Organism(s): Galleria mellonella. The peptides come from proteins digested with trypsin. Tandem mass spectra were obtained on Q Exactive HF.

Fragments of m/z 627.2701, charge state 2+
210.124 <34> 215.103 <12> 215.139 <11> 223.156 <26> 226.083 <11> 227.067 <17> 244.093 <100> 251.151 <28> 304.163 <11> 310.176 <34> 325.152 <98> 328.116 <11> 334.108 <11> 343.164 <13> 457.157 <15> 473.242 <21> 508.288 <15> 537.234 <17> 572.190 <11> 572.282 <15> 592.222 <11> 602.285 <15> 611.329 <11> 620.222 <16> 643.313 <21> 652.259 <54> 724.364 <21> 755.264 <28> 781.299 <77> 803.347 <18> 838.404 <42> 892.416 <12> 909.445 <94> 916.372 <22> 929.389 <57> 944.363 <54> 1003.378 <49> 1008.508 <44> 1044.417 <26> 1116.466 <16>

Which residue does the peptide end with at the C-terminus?
K (lysine).

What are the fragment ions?
310.176  y2
473.242  y3
602.285  y4
929.389  y7
325.152  b3
537.234  b5
652.259  b6
781.299  b7
944.363  b8
916.372  a8
328.116  internal-PDD
457.157  internal-PDDE
620.222  internal-PDDEY

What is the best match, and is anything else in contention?
(pyro)-QVNPDDEYYK
Probability correct: 99%
Apparently also in the isolation window: DQVANSSFVER/2 at m/z 626.31, with b2 244.093, y2 304.163, b3 343.164, y6 724.364, y7 838.404, y8 909.445, y9 1008.508